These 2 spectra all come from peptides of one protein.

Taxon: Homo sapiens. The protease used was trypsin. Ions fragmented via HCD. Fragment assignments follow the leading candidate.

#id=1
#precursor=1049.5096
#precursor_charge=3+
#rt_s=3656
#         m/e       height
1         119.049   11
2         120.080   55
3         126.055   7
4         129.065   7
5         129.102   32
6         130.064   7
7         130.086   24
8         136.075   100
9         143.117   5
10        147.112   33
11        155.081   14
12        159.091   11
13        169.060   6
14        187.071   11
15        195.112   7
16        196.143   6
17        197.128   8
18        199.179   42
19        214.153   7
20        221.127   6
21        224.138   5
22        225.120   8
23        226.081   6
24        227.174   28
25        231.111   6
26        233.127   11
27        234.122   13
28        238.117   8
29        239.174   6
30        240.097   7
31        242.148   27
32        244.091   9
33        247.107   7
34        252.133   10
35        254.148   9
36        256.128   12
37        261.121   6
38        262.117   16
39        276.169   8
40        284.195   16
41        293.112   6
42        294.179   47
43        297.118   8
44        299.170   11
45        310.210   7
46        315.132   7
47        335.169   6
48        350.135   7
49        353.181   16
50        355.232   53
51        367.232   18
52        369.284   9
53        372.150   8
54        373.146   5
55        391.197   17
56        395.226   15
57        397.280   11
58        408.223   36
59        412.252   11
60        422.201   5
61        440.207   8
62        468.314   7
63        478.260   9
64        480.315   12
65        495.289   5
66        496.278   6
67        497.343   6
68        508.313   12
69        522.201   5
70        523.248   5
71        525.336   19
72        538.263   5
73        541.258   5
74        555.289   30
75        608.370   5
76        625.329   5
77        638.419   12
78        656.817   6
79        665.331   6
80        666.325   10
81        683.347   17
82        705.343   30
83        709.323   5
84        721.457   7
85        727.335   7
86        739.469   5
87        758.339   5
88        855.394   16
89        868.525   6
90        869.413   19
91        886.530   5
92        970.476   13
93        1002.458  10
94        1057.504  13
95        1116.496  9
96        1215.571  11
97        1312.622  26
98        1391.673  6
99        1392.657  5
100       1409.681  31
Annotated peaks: 120.080 imm F, 129.102 y1-H2O, 130.086 y1-NH3, 136.075 imm Y, 147.112 y1, 155.081 int(PG), 159.091 imm W, 169.060 int(GE-H2O), 187.071 int(GE), 195.112 int(PP), 199.179 a2, 214.153 int(IQ-CO), 226.081 int(NE-H2O), 227.174 b2, 233.127 int(YP-CO), 234.122 int(FN-CO), 238.117 int(PGT-H2O), 242.148 int(IQ), 244.091 int(NE), 252.133 int(PPG), 256.128 int(PGT), 261.121 int(YP), 262.117 int(FN), 276.169 y2-H2O, 284.195 int(LGL), 293.112 int(EY), 294.179 y2, 299.170 int(QLG), 350.135 int(GEY), 353.181 int(PPGT), 355.232 b3, 372.150 int(NEQ), 391.197 y3-NH3, 408.223 y3, 412.252 int(IQLG), 468.314 b4, 497.343 a5, 508.313 b5-NH3, 522.201 int(FMNE), 525.336 b5, 538.263 y4-NH3, 541.258 int(PPGTST), 555.289 y4, 638.419 b6, 656.817 y11++, 666.325 y5-NH3, 683.347 y5, 705.343 y12++, 721.457 b7-H2O, 739.469 b7, 868.525 b8-H2O, 886.530 b8, 970.476 y7, 1057.504 y8, 1215.571 y10, 1312.622 y11, 1391.673 y12-H2O, 1392.657 y12-NH3, 1409.681 y12
Candidate sequences:
* IIQLGLTFMNEQGEYPPGTSTWQFNFK, 99%

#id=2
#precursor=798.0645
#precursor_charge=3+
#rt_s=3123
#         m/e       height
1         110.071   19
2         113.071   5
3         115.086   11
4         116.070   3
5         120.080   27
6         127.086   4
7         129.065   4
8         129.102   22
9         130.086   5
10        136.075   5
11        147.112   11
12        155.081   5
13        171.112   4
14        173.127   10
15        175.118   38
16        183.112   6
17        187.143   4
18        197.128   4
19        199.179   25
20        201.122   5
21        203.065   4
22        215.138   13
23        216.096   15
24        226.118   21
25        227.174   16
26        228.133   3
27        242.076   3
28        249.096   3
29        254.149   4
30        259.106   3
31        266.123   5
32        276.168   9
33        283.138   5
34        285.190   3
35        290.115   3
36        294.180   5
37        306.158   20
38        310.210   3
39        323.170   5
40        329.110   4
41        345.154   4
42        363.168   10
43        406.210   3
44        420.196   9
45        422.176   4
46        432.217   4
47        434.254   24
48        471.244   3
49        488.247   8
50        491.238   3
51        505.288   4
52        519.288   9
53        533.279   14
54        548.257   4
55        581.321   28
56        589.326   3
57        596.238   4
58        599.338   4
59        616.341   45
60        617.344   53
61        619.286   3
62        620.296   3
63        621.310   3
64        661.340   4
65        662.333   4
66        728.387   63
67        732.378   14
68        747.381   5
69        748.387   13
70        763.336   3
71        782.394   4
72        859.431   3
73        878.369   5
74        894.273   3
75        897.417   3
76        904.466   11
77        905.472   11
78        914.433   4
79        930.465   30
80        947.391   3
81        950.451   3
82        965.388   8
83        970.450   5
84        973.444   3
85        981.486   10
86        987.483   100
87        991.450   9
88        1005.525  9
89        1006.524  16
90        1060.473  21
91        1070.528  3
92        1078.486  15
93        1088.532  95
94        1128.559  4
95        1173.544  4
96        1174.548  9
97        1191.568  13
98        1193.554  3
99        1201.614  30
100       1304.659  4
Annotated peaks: 110.071 imm H, 120.080 imm F, 127.086 int(GP-CO), 129.065 int(AG), 155.081 int(GP), 171.112 b2, 173.127 int(SL-CO), 175.118 y1, 183.112 int(SL-H2O), 187.143 int(LT-CO), 197.128 int(LT-H2O), 199.179 int(LL-CO), 201.122 int(SL), 203.065 int(SD), 215.138 int(LT), 216.096 int(AGS), 226.118 int(PQ), 227.174 int(LL), 266.123 int(QH), 276.168 int(FK), 283.138 int(GPQ), 290.115 int(TGM), 306.158 y2, 420.196 int(GPQH), 434.254 y3, 505.288 a5, 533.279 b5, 581.321 y4, 661.340 b6, 728.387 y5, 732.378 b7, 782.394 y6-NH3, 930.465 y7, 970.450 y8-NH3, 973.444 b10-H2O, 987.483 y8, 991.450 b10, 1060.473 b11-H2O, 1070.528 y9-H2O, 1078.486 b11, 1088.532 y9, 1174.548 b12-NH3, 1191.568 b12, 1201.614 y10, 1304.659 b13
Candidate sequences:
* IGPQHQAGSDSLLTGMAFFKMR, 99%

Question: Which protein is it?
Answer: CCR4-NOT transcription complex subunit 7 (CNOT7, Q9UIV1).

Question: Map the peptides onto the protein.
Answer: IIQLGLTFMNEQGEYPPGTSTWQFNFK (74-100), IGPQHQAGSDSLLTGMAFFKMR (221-242).

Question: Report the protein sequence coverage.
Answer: 49 of the 285 residues, or 17%.